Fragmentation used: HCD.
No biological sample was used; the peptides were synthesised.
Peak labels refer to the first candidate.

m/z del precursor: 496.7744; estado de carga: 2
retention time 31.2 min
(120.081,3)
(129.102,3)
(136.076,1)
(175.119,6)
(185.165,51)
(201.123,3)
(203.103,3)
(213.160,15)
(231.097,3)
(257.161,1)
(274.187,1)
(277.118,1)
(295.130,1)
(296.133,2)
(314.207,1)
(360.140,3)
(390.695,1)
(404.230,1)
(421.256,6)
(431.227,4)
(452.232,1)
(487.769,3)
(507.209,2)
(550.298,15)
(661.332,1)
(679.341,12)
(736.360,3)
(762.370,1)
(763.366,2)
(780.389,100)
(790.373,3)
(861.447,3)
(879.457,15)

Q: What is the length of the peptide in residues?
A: Residue count: 8.

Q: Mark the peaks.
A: 780.389 (y6), 185.165 (a2), 550.298 (y4), 213.160 (b2), 879.457 (y7), 679.341 (y5), 175.119 (y1), 421.256 (y3), 431.227 (y7-H2O 2+), 231.097 (internal TE), 201.123 (internal VT), 120.081 (imm F), 861.447 (y7-H2O), 203.103 (internal TE-CO), 487.769 (precursor-H2O 2+), 360.140 (internal TEE), 507.209 (internal TEEF), 763.366 (y6-NH3), 404.230 (y3-NH3), 274.187 (y2), 661.332 (y5-H2O), 257.161 (y2-NH3), 314.207 (b3), 277.118 (internal EF), 390.695 (y6 2+)

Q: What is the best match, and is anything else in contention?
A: IVTEEFVR (0.99)

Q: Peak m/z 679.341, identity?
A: The ion observed at m/z 679.341 is y5. It represents the last 5 residues (EEFVR), charge 1+.

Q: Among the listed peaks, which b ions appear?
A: b2 and b3.

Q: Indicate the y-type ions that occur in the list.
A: y1, y2, y3, y4, y5, y6 and y7.